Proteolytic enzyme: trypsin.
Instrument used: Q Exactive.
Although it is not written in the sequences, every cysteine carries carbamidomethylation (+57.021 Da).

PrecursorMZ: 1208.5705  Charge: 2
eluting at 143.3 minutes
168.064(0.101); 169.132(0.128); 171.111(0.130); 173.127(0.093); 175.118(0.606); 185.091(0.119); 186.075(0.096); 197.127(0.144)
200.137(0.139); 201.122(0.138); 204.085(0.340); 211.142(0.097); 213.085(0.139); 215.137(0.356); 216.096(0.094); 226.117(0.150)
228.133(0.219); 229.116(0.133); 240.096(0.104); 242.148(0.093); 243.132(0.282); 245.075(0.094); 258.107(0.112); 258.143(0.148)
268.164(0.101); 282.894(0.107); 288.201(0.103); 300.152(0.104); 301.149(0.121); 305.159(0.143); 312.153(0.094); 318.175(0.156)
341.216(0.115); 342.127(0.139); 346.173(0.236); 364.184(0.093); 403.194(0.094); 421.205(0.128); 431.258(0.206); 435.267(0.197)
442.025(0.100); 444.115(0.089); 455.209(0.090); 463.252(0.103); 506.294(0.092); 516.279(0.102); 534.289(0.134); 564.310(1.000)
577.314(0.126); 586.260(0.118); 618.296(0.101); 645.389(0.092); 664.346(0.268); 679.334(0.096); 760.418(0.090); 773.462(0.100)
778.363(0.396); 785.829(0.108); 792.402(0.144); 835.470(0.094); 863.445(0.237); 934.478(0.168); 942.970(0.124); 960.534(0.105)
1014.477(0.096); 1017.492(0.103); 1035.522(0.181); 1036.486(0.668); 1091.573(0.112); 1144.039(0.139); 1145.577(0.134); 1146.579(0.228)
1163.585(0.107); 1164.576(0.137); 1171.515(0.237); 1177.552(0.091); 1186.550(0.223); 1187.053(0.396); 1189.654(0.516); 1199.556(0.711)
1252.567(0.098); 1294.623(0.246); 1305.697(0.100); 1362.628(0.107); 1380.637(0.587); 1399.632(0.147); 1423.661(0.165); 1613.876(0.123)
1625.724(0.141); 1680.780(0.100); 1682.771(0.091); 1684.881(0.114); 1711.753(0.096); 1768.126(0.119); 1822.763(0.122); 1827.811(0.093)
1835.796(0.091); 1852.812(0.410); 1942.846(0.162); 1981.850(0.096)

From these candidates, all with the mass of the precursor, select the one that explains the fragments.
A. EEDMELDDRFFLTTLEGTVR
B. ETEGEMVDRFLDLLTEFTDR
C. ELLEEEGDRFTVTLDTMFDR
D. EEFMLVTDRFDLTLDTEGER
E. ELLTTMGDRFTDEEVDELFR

The peptide is ELLTTMGDRFTDEEVDELFR (E).

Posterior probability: 99%
Fragment annotation: y(1) at 175.118, a(2) at 215.137, b(2) at 243.132, y(2)-NH3 at 305.159, y(3) at 435.267, y(4) at 564.310, y(5) at 679.334, y(12)(2+) at 778.363, b(9) at 1017.492, y(8) at 1036.486, y(19)(2+) at 1144.039, b(10) at 1164.576, prec-H2O(2+) at 1199.556, y(10) at 1252.567, b(12)-H2O at 1362.628, b(12) at 1380.637, y(11) at 1399.632, b(16)-NH3 at 1835.796, b(16) at 1852.812, y(16)-NH3 at 1942.846, b(17) at 1981.850